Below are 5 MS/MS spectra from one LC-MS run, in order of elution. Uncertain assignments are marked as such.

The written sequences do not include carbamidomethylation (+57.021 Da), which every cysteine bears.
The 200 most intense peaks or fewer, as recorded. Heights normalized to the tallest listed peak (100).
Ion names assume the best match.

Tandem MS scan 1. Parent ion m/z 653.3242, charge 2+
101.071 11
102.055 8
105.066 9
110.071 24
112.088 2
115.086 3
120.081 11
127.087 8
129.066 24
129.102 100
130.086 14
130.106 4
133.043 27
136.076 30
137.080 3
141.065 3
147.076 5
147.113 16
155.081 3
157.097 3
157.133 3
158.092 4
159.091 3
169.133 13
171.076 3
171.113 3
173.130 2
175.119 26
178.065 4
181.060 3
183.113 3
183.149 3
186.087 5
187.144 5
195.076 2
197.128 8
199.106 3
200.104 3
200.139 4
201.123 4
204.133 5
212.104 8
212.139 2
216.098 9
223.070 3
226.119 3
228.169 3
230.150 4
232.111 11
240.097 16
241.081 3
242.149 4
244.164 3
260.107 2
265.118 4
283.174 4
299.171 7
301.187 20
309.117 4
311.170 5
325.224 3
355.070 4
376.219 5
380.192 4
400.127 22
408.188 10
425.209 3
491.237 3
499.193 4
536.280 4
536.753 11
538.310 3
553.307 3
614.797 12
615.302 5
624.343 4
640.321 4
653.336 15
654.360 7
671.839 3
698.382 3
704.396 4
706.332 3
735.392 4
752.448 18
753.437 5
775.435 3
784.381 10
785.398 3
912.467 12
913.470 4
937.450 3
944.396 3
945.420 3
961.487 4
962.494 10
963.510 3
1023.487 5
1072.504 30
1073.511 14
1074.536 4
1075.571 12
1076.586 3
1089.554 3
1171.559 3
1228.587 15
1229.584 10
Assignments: nothing assigned
Putative peptide: unassigned

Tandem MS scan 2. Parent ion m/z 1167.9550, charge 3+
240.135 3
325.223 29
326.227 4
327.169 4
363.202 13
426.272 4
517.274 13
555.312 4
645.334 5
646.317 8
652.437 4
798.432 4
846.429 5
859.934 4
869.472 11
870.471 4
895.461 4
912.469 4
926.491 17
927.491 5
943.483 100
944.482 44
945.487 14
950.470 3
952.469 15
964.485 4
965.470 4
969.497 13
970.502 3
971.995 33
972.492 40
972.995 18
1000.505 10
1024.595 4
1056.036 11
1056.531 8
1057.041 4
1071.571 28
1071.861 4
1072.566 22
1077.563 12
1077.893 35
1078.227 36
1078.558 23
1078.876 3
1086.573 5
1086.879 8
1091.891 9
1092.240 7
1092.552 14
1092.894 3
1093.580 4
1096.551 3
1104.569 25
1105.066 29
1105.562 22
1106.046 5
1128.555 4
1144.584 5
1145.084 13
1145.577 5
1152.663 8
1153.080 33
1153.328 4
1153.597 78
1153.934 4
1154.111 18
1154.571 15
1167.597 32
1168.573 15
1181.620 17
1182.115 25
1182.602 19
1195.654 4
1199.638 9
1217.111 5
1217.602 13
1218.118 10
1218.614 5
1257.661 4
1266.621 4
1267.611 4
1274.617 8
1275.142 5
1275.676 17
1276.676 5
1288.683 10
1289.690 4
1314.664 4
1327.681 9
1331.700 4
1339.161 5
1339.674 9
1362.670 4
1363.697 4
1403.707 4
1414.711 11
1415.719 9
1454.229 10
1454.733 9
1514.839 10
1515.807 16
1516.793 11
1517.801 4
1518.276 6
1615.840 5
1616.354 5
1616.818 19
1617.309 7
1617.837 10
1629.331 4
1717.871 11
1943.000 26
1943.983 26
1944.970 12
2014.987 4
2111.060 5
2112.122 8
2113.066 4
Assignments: nothing assigned
Putative peptide: unassigned

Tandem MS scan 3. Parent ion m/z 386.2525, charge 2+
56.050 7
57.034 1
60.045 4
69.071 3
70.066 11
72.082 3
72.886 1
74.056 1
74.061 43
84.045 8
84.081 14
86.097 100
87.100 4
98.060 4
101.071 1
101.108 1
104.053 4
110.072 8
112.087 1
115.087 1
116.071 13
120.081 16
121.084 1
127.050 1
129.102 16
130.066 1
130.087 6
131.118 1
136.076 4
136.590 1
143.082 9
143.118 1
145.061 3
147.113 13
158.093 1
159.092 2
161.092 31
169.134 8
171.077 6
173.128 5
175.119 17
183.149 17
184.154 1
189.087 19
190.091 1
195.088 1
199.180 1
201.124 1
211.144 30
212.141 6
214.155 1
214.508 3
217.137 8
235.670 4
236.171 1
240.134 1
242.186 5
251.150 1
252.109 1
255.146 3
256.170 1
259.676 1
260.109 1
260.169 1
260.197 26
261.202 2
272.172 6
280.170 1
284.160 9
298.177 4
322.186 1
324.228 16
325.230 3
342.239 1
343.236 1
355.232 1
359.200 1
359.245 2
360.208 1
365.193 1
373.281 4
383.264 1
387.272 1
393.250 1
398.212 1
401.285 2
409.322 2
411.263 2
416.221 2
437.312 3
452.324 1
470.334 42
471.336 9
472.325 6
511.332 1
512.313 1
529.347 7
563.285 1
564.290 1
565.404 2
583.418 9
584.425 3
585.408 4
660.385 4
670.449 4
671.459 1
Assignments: 60.045 (immonium S), 70.066 (immonium P), 74.061 (a1), 84.081 (immonium K-17), 86.097 (immonium L/I), 87.100 (immonium L/I+i), 101.108 (immonium K), 129.102 (y1-18), 130.087 (y1-17), 147.113 (y1), 161.092 (a2), 171.077 (b2-18), 173.128 (internal SL-28), 183.149 (internal LP-28), 184.154 (internal LP-28+i), 189.087 (b2), 190.091 (b2+i), 201.124 (internal SL), 211.144 (internal LP), 235.670 (y4(2+)), 236.171 (y4(2+)+i), 242.186 (y2-18), 260.197 (y2), 261.202 (y2+i), 284.160 (b3-18), 298.177 (internal SLP), 324.228 (internal LPI), 325.230 (internal LPI+i), 373.281 (y3), 411.263 (internal SLPI), 437.312 (internal LPIL), 452.324 (y4-18), 470.334 (y4), 471.336 (y4+i), 512.313 (b5), 583.418 (y5), 584.425 (y5+i), 670.449 (y6), 671.459 (y6+i)
Putative peptide: TSLPILK - very likely, 95%
Monoisotopic mass: 770.4902 Da; Source protein: Coronin (DPMN_056136, A0A9D4CR63); Taxon: Dreissena polymorpha

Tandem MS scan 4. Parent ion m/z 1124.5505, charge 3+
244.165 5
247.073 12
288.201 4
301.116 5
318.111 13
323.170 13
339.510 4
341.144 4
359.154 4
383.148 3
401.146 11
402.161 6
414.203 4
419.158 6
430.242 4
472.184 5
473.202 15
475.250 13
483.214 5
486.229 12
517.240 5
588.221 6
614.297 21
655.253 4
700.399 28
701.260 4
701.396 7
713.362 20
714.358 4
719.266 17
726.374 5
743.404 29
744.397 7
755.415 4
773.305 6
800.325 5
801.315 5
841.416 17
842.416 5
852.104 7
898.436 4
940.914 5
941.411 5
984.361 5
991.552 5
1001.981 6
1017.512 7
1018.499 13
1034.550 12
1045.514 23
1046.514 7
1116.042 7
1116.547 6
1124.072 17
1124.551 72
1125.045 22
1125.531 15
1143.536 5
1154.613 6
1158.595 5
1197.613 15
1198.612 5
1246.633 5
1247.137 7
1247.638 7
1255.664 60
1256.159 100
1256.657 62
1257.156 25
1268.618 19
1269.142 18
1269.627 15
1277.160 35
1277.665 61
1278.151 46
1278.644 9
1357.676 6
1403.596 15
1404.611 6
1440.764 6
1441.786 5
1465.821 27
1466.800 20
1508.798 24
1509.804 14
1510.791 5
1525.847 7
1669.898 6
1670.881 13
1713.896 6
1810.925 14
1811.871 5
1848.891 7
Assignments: nothing assigned
Putative peptide: no peptide assigned

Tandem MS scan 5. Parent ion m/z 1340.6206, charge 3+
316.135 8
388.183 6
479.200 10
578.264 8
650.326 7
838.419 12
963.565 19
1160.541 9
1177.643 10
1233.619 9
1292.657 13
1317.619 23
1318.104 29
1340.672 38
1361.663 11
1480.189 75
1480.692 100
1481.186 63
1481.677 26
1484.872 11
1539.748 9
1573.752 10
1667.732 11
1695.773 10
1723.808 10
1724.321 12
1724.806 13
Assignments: nothing assigned
Putative peptide: unidentified

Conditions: Sample source (organism): Dreissena polymorpha. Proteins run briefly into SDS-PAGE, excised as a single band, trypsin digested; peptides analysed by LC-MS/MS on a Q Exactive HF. Protein digestion was performed with trypsin.